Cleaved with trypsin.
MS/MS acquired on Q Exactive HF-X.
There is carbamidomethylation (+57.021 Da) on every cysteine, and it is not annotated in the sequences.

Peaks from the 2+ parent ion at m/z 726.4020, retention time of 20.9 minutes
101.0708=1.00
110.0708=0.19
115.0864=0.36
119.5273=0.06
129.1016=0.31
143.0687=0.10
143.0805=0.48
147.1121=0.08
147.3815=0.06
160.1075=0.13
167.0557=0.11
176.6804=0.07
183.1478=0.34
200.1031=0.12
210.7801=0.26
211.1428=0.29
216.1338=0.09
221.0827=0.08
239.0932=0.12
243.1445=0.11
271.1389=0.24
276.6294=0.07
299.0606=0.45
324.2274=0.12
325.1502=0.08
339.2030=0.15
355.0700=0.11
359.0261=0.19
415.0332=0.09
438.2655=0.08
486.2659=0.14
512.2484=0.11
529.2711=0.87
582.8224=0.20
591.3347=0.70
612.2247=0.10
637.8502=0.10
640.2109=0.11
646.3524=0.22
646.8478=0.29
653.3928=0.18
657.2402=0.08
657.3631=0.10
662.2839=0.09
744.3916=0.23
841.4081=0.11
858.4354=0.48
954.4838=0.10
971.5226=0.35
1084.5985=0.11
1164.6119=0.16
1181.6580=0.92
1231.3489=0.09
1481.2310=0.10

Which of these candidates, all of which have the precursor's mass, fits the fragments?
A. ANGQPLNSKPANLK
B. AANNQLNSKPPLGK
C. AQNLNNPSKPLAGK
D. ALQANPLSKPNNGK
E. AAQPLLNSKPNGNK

(E)
Matched b and y ions by option: 1 for A, 2 for B, 2 for C, 4 for D and 12 for E.

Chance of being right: 99%
Peak assignments:
imm. Q 101.0708
a2 115.0864
y1-H2O 129.1016
b2 143.0805
y1 147.1121
PL-CO internal 183.1478
AQ internal 200.1031
PL internal 211.1428
SK internal 216.1338
a3 243.1445
b3 271.1389
PLL internal 324.2274
QPL internal 339.2030
PLLN internal 438.2655
y9^2 486.2659
y5-NH3 512.2484
y5 529.2711
y11-NH3^2 582.8224
y11^2 591.3347
y12-H2O^2 646.3524
y12-NH3^2 646.8478
PLLNSK internal 653.3928
y6 657.3631
y7 744.3916
y8-NH3 841.4081
y8 858.4354
y9-NH3 954.4838
y9 971.5226
y10 1084.5985
y11 1181.6580